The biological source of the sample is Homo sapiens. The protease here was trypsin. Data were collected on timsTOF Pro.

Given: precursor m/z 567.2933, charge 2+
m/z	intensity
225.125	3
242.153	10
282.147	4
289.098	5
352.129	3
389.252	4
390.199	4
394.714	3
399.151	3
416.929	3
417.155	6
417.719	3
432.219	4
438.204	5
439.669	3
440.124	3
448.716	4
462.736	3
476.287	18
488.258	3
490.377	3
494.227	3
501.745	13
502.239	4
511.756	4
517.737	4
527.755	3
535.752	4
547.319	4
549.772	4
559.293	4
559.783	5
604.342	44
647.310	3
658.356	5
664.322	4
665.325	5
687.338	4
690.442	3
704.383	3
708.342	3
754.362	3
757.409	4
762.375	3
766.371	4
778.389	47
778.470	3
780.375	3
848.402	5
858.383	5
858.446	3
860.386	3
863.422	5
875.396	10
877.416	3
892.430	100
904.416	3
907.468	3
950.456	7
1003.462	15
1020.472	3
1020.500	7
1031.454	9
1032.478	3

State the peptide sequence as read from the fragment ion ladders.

The 2+ precursor at m/z 567.2933 corresponds to a neutral mass of 1132.572 Da.

Series: y; read from: C-terminus; start: water plus a proton (19.018):
y? 389.252: +370.234 = an open gap
y? 476.287: +87.035 = S
y? 547.319: +71.032 = A
y? 604.342: +57.023 = G
y? 778.389: +174.047 = C(+71.04)
y? 892.430: +114.041 = N
y? 1020.500: +128.070 = Q
Step from the last y ion to MH+: 113.08 = L/I

So far the sequence reads LQNC(+71.04)GAS[gap 370.234], with masses in place of the unread parts. L stands for leucine or isoleucine, which have the same mass.

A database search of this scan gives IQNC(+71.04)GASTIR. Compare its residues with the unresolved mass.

The gap of 370.234 is TIR, calculated 370.233.
The whole peptide comes to 1132.566 Da, against 1132.572 measured.

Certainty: 99%
Fragment assignments:
  225.125 b2-17
  242.153 b2
  289.098 int(NC(+71.04))
  389.252 y3
  417.155 int(QNC(+71.04))
  438.204 y8-17(2+)
  476.287 y4
  501.745 y9-18(2+)
  502.239 y9-17(2+)
  547.319 y5
  604.342 y6
  778.389 y7
  875.396 y8-17
  892.430 y8
  1003.462 y9-17
  1020.500 y9